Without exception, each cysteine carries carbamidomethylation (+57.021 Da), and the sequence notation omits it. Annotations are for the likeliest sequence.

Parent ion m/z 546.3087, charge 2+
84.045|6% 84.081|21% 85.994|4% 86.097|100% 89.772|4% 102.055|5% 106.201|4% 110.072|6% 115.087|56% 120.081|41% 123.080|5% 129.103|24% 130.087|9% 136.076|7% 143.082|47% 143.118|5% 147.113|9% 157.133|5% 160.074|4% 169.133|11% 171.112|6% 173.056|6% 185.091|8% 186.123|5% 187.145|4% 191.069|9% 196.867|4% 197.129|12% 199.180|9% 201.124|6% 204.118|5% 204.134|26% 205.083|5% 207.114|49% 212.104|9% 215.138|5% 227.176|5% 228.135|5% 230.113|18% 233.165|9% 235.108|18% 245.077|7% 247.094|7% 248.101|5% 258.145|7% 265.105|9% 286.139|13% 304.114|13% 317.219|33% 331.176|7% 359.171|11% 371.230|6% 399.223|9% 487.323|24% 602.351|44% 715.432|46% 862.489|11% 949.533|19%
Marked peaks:
147.113 y1
204.134 y2
317.219 y3
487.323 y5
602.351 y6
715.432 y7
949.533 y9
143.082 b2
230.113 b3
129.103 y1-H2O
130.087 y1-NH3
186.123 y2-H2O
212.104 b3-H2O
359.171 b4-H2O
115.087 a2
143.118 int. GI-CO
171.112 int. GI
173.056 int. N(deam)G
199.180 int. IL-CO
207.114 int. SF-CO
227.176 int. IL
235.108 int. SF
286.139 int. IN(deam)G
399.223 int. IN(deam)GI
84.081 K-NH3 immonium
86.097 L/I immonium
120.081 F immonium
Peptide candidates:
* AASFIN(deam)GILGK, 99%
Modified residues: deamidation on N6 | Formula: C50H82N12O15 | Calculated mass: 1090.6023 Da | Share of listed intensity explained: 76% | Bonds covered: 8 of 10 | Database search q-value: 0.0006 | Source protein: Transcription antitermination protein NusB (nusB, B0MDS2) | Organism: Anaerostipes caccae | Measured neutral mass: 1090.603 Da

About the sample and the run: Organisms in this study: Anaerostipes caccae and Pseudoramibacter alactolyticus. The sample: material: cells; time: mid-exponential phase. Proteolysis was carried out with trypsin. Instrument: Q Exactive; fragmentation: HCD.